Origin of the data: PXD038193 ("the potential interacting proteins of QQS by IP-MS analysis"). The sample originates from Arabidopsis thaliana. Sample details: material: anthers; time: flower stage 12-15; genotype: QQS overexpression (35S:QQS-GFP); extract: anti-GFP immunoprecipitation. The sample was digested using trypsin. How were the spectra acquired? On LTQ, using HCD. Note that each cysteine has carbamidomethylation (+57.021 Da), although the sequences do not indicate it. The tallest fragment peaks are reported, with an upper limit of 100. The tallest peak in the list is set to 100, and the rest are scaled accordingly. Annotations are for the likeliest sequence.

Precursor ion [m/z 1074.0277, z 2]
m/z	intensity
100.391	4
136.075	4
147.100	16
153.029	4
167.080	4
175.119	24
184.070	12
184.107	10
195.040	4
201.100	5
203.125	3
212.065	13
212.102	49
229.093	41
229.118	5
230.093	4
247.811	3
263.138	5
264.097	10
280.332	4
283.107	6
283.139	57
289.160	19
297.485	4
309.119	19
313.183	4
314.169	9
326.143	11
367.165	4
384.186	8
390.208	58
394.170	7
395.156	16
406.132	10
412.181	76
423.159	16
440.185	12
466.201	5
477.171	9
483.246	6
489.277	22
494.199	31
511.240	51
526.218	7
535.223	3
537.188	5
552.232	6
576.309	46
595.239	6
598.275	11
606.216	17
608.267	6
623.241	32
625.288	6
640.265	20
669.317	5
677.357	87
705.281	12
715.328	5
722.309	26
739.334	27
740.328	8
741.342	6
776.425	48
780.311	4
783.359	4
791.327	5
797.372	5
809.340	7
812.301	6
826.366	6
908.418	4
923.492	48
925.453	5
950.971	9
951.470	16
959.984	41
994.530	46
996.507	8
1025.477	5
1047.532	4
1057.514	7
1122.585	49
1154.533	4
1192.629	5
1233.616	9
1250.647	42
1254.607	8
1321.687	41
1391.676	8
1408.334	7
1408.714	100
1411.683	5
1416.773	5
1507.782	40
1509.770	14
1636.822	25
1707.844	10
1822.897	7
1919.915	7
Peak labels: 175.119 (y1 +R), 289.160 (y2 +N), 390.208 (y3 +T), 489.277 (y4 +V), 576.309 (y5 +S), 677.357 (y6 +T), 776.425 (y7 +V), 923.492 (y8 +F), 994.530 (y9 +A), 1122.585 (y10 +Q), 1250.647 (y11 +Q), 1321.687 (y12 +A), 1408.714 (y13 +S), 1507.782 (y14 +V), 1636.822 (y15 +E), 959.984 (y18²⁺ +PNA), 229.093 (b2 +NN), 326.143 (b3 +P), 440.185 (b4 +N), 640.265 (b6 +AE), 739.334 (b7 +V), 826.366 (b8 +S), 1233.616 (y11-NH3), 1391.676 (y13-NH3), 950.971 (y18-H2O²⁺), 951.470 (y18-NH3²⁺), 212.065 (b2-NH3), 309.119 (b3-NH3), 423.159 (b4-NH3), 494.199 (b5-NH3), 623.241 (b6-NH3), 722.309 (b7-NH3), 809.340 (b8-NH3), 201.100 (a2), 184.107 (internal NP-CO), 212.102 (internal NP), 229.118 (internal EV), 283.139 (internal PNA), 412.181 (internal PNAE)
Possible sequences:
1. NNPNAEVSAQQAFVTSVTNR	0.99
PTMs: none
Calculated monoisotopic mass: 2146.0403 Da
Precursor mass error: +0.3 ppm
Explained intensity: 73%
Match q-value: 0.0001